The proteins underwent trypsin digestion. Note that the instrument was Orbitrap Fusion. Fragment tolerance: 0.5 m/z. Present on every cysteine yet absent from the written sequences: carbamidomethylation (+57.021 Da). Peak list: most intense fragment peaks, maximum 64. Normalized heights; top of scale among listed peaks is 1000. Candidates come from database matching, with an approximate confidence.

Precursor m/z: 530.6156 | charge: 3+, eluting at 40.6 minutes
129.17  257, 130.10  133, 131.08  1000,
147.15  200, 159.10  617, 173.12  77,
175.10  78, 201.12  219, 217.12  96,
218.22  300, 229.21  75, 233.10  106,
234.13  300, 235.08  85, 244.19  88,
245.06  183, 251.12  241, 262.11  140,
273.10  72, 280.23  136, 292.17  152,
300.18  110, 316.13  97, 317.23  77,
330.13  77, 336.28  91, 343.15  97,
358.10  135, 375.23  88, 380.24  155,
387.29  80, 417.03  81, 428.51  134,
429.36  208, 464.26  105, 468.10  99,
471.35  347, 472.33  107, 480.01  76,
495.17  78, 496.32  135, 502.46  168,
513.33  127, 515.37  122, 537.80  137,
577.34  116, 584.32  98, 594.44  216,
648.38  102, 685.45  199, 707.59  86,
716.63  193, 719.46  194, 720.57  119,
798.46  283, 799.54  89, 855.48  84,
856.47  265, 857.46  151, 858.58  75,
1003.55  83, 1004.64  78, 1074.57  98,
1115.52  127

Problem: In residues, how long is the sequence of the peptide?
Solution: Peptide length = 15 residues.

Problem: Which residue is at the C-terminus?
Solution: Lysine, written K.

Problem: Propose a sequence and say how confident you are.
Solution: SAEDIAFHAALFVAK (confidence 99%)

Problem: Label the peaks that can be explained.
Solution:
  131.08 a2
  159.10 b2
  471.35 b9²⁺
  218.22 y2
  856.47 y8
  201.12 y2-NH3
  594.44 y11²⁺
  147.15 y1
  719.46 y7
  716.63 y13²⁺
  502.46 y9²⁺
  857.46 y8 M+1
  537.80 y10²⁺
  720.57 y7 M+1
  577.34 y5
  300.18 y3-NH3
  464.26 y4
  648.38 y6
  1074.57 y10
  707.59 y13-H2O²⁺
  1003.55 y9

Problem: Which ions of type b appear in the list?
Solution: b2 and b9.